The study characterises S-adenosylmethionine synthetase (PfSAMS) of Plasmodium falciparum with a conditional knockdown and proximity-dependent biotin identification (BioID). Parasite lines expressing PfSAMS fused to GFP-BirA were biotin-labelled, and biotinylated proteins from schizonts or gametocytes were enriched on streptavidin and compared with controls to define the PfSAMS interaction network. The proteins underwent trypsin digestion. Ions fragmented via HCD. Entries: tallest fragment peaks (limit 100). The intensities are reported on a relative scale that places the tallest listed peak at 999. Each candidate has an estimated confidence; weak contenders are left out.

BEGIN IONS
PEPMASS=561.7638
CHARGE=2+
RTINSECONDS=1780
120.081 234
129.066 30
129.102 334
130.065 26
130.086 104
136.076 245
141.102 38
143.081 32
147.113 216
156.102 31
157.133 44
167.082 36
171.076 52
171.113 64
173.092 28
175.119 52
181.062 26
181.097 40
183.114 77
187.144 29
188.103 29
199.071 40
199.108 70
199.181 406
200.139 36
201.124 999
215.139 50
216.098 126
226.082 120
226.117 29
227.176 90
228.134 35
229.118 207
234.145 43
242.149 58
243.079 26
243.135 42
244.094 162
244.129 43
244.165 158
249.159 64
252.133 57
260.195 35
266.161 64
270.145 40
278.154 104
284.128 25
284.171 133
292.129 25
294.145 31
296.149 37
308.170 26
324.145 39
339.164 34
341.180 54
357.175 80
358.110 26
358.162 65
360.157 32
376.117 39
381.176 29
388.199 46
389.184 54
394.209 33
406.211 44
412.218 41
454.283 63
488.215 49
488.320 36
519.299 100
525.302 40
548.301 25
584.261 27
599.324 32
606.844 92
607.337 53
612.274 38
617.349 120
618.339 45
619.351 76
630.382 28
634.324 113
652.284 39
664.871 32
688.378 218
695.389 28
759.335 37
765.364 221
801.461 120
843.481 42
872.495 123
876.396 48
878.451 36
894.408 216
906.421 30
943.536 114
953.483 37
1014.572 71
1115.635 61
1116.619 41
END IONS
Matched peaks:
  201.124 a2
  129.102 y1-H2O
  765.364 y6
  147.113 y1
  894.408 y7
  229.118 b2
  634.324 y5
  130.086 y1-NH3
  278.154 y2
  519.299 y4
  357.175 int. DLQ
  358.162 b3
  389.184 y3-NH3
  488.215 int. MDLQ
  876.396 y7-H2O
  388.199 y3-H2O
  406.211 y3
  376.117 int. EMD
  360.157 int. MDL
  358.110 int. EMD-H2O
Top hit: DLEMDLQMK
Conf.: confident
Alternatives: none found
Mods: none
Calculated monoisotopic mass: 1121.5097 Da
Bond coverage: 7 of 8
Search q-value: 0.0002
Precursor neutral mass: 1121.513 Da
Stretches of unproven order: D1-L2
Further peaks fit a co-eluting peptide: IINEPTAAAIAYGLHK, charge 3, m/z 561.32; its peaks: b2 227.176, y2 284.171, y6 688.378, y7 801.461, y8 872.495, y9 943.536, y10 1014.572